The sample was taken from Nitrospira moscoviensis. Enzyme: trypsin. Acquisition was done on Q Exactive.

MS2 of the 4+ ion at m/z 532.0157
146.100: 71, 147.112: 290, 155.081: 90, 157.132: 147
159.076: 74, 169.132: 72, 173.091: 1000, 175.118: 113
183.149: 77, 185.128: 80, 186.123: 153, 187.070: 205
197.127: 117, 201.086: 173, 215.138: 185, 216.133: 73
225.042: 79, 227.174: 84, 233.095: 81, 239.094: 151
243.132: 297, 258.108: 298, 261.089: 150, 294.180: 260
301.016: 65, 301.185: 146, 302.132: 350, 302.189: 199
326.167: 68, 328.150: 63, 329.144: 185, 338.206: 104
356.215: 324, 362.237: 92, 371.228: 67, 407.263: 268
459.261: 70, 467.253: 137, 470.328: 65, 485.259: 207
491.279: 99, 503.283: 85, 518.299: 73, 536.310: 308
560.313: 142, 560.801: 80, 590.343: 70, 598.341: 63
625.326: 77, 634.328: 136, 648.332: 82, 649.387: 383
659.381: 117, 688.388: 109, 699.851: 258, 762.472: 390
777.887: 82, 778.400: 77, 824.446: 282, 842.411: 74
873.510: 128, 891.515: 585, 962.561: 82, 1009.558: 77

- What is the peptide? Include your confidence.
  AGEALEGVMEEGKSFVESKK
Probability: 99%

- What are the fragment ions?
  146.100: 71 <?>, 147.112: 290 <y1>, 155.081: 90 <?>, 157.132: 147 <?>
159.076: 74 <?>, 169.132: 72 <?>, 173.091: 1000 <?>, 175.118: 113 <?>
183.149: 77 <?>, 185.128: 80 <?>, 186.123: 153 <?>, 187.070: 205 <?>
197.127: 117 <?>, 201.086: 173 <?>, 215.138: 185 <?>, 216.133: 73 <?>
225.042: 79 <?>, 227.174: 84 <?>, 233.095: 81 <?>, 239.094: 151 <?>
243.132: 297 <?>, 258.108: 298 <b3>, 261.089: 150 <?>, 294.180: 260 <?>
301.016: 65 <?>, 301.185: 146 <?>, 302.132: 350 <?>, 302.189: 199 <?>
326.167: 68 <?>, 328.150: 63 <?>, 329.144: 185 <b4>, 338.206: 104 <?>
356.215: 324 <?>, 362.237: 92 <y3>, 371.228: 67 <?>, 407.263: 268 <?>
459.261: 70 <?>, 467.253: 137 <?>, 470.328: 65 <?>, 485.259: 207 <?>
491.279: 99 <y4>, 503.283: 85 <?>, 518.299: 73 <?>, 536.310: 308 <?>
560.313: 142 <?>, 560.801: 80 <y10-H2O^2>, 590.343: 70 <y5>, 598.341: 63 <?>
625.326: 77 <y11-H2O^2>, 634.328: 136 <y11^2>, 648.332: 82 <?>, 649.387: 383 <?>
659.381: 117 <?>, 688.388: 109 <?>, 699.851: 258 <y12^2>, 762.472: 390 <?>
777.887: 82 <y14^2>, 778.400: 77 <?>, 824.446: 282 <y7>, 842.411: 74 <y15^2>
873.510: 128 <?>, 891.515: 585 <?>, 962.561: 82 <?>, 1009.558: 77 <y9>
Probable second peptide in the scan: TAEIIELFK [z=2] - b2 173.091, y2 294.180, b3 302.132, y3 407.263, y5 649.387, y6 762.472, y7 891.515